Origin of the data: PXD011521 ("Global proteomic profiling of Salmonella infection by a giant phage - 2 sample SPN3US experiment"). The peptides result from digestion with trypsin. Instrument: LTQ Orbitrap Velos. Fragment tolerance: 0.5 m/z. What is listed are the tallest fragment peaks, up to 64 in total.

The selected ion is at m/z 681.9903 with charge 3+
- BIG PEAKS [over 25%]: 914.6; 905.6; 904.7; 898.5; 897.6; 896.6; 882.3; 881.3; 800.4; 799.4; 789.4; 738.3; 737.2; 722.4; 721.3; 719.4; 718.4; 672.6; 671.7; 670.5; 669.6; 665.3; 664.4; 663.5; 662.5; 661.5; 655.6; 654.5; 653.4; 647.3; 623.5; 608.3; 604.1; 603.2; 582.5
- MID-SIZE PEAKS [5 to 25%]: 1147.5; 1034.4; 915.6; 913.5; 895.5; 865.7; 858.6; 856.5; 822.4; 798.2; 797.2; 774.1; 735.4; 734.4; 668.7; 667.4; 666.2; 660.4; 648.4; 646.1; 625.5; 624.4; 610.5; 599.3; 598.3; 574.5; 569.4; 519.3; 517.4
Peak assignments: no assignments
Putative peptide: unknown
Measured neutral mass: 2042.949 Da